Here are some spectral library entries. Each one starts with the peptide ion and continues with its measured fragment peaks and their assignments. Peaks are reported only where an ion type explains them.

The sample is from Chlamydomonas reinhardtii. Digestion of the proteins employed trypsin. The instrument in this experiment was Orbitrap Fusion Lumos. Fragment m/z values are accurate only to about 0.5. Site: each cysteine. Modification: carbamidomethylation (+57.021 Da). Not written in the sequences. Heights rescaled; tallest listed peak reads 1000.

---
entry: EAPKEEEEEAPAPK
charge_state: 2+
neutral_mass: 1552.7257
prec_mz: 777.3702
data:
- MZ: 129.07
  rel: 568
  assignment: "y1-H2O+"
- MZ: 147.10
  rel: 145
  assignment: "y1+"
- MZ: 173.11
  rel: 131
  assignment: "a2+"
- MZ: 201.13
  rel: 72
  assignment: "b2+"
- MZ: 226.17
  rel: 646
  assignment: "y2-H2O+"
- MZ: 244.20
  rel: 1000
  assignment: "y2+"
- MZ: 315.22
  rel: 102
  assignment: "y3+"
- MZ: 412.30
  rel: 499
  assignment: "y4+"
- MZ: 413.20
  rel: 98
  assignment: "y4+ 13C"
- MZ: 466.29
  rel: 42
  assignment: "y5-NH3+"
- MZ: 483.27
  rel: 189
  assignment: "y5+"
- MZ: 537.29
  rel: 104
  assignment: "b5-H2O+"
- MZ: 555.30
  rel: 57
  assignment: "b5+"
- MZ: 595.37
  rel: 46
  assignment: "y6-NH3+"
- MZ: 612.32
  rel: 60
  assignment: "y6+"
- MZ: 628.78
  rel: 125
  assignment: "y11++"
- MZ: 666.34
  rel: 64
  assignment: "b6-H2O+"
- MZ: 677.33
  rel: 242
  assignment: "y12++"
- MZ: 724.28
  rel: 49
  assignment: "y7-NH3+"
- MZ: 741.38
  rel: 90
  assignment: "y7+"
- MZ: 768.44
  rel: 42
  assignment: "p-H2O++"
- MZ: 795.32
  rel: 41
  assignment: "b7-H2O+"
- MZ: 870.46
  rel: 108
  assignment: "y8+"
- MZ: 924.33
  rel: 52
  assignment: "b8-H2O+"
- MZ: 942.43
  rel: 235
  assignment: "b8+"
- MZ: 943.45
  rel: 126
  assignment: "b8+ 13C"
- MZ: 999.46
  rel: 179
  assignment: "y9+"
- MZ: 1000.60
  rel: 42
  assignment: "y9+ 13C"
- MZ: 1110.55
  rel: 167
  assignment: "y10-H2O+"
- MZ: 1128.53
  rel: 286
  assignment: "y10+"
- MZ: 1129.52
  rel: 125
  assignment: "y10+ 13C"
- MZ: 1256.62
  rel: 79
  assignment: "y11+"
- MZ: 1257.64
  rel: 43
  assignment: "y11+ 13C"
- MZ: 1353.71
  rel: 40
  assignment: "y12+"
Match confidence: 0.99

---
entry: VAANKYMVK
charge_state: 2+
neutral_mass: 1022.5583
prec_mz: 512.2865
data:
- MZ: 129.13
  rel: 789
  assignment: "y1-H2O+"
- MZ: 136.09
  rel: 130
  assignment: "Y immonium"
- MZ: 143.11
  rel: 1000
  assignment: "a2+"
- MZ: 147.10
  rel: 595
  assignment: "y1+"
- MZ: 171.14
  rel: 743
  assignment: "b2+"
- MZ: 228.17
  rel: 96
  assignment: "y2-H2O+"
- MZ: 242.13
  rel: 95
  assignment: "b3+"
- MZ: 246.18
  rel: 247
  assignment: "y2+"
- MZ: 356.14
  rel: 115
  assignment: "b4+"
- MZ: 377.19
  rel: 198
  assignment: "y3+"
- MZ: 427.25
  rel: 196
  assignment: "y7++"
- MZ: 462.72
  rel: 266
  assignment: "y8++"
- MZ: 484.26
  rel: 185
  assignment: "b5+"
- MZ: 540.27
  rel: 352
  assignment: "y4+"
- MZ: 541.24
  rel: 127
  assignment: "y4+ 13C"
- MZ: 647.35
  rel: 153
  assignment: "b6+"
- MZ: 668.36
  rel: 212
  assignment: "y5+"
- MZ: 669.37
  rel: 97
  assignment: "y5+ 13C"
- MZ: 778.38
  rel: 182
  assignment: "b7+"
- MZ: 782.42
  rel: 217
  assignment: "y6+"
- MZ: 783.38
  rel: 134
  assignment: "y6+ 13C"
- MZ: 853.46
  rel: 469
  assignment: "y7+"
- MZ: 854.46
  rel: 182
  assignment: "y7+ 13C"
- MZ: 924.54
  rel: 191
  assignment: "y8+"
- MZ: 925.46
  rel: 114
  assignment: "y8+ 13C"
Match confidence: 0.99

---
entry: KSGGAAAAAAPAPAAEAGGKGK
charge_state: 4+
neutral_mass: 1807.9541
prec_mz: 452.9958
data:
- MZ: 201.19
  rel: 197
  assignment: "b5++"
- MZ: 272.13
  rel: 196
  assignment: "b7++"
- MZ: 443.23
  rel: 1000
  assignment: "y10++"
- MZ: 446.21
  rel: 467
  assignment: "y5+"
- MZ: 472.22
  rel: 379
  assignment: "b6+"
- MZ: 517.30
  rel: 874
  assignment: "y6+"
- MZ: 543.30
  rel: 697
  assignment: "b7+"
- MZ: 544.36
  rel: 255
  assignment: "b7+ 13C"
- MZ: 614.28
  rel: 789
  assignment: "b8+"
- MZ: 615.31
  rel: 376
  assignment: "b8+ 13C"
- MZ: 646.36
  rel: 417
  assignment: "y7+"
- MZ: 685.35
  rel: 610
  assignment: "b9+"
- MZ: 717.34
  rel: 515
  assignment: "y8+"
- MZ: 718.42
  rel: 250
  assignment: "y8+ 13C"
- MZ: 788.44
  rel: 559
  assignment: "y9+"
- MZ: 885.45
  rel: 702
  assignment: "y10+"
- MZ: 886.50
  rel: 372
  assignment: "y10+ 13C"
- MZ: 956.55
  rel: 311
  assignment: "y11+"
Match confidence: 0.99

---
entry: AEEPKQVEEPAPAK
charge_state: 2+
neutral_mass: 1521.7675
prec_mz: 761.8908
data:
- MZ: 129.15
  rel: 505
  assignment: "y1-H2O+"
- MZ: 147.07
  rel: 260
  assignment: "y1+"
- MZ: 173.04
  rel: 205
  assignment: "a2+"
- MZ: 200.13
  rel: 69
  assignment: "y2-H2O+"
- MZ: 201.03
  rel: 285
  assignment: "b2+"
- MZ: 218.18
  rel: 200
  assignment: "y2+"
- MZ: 297.20
  rel: 65
  assignment: "y3-H2O+"
- MZ: 315.23
  rel: 1000
  assignment: "y3+"
- MZ: 330.16
  rel: 50
  assignment: "b3+"
- MZ: 386.32
  rel: 96
  assignment: "y4+"
- MZ: 465.32
  rel: 77
  assignment: "y5-H2O+"
- MZ: 483.31
  rel: 403
  assignment: "y5+"
- MZ: 484.25
  rel: 102
  assignment: "y5+ 13C"
- MZ: 548.78
  rel: 51
  assignment: "y10++"
- MZ: 594.24
  rel: 81
  assignment: "y6-H2O+"
- MZ: 597.34
  rel: 123
  assignment: "y11++"
- MZ: 612.34
  rel: 89
  assignment: "y6+"
- MZ: 652.89
  rel: 81
  assignment: "y12-H2O++"
- MZ: 665.34
  rel: 96
  assignment: "b6-H2O+"
- MZ: 683.37
  rel: 134
  assignment: "b6+"
- MZ: 741.37
  rel: 135
  assignment: "y7+"
- MZ: 742.36
  rel: 71
  assignment: "y7+ 13C"
- MZ: 782.42
  rel: 96
  assignment: "b7+"
- MZ: 822.38
  rel: 51
  assignment: "y8-H2O+"
- MZ: 840.51
  rel: 202
  assignment: "y8+"
- MZ: 841.47
  rel: 82
  assignment: "y8+ 13C"
- MZ: 950.50
  rel: 86
  assignment: "y9-H2O+"
- MZ: 951.45
  rel: 109
  assignment: "y9-NH3+"
- MZ: 952.37
  rel: 41
  assignment: "y9-NH3+ 13C"
- MZ: 968.52
  rel: 124
  assignment: "y9+"
- MZ: 969.51
  rel: 98
  assignment: "y9+ 13C"
- MZ: 1040.48
  rel: 93
  assignment: "b9+"
- MZ: 1096.58
  rel: 61
  assignment: "y10+"
- MZ: 1193.60
  rel: 113
  assignment: "y11+"
- MZ: 1194.75
  rel: 74
  assignment: "y11+ 13C"
- MZ: 1208.68
  rel: 58
  assignment: "b11+"
Match confidence: 0.99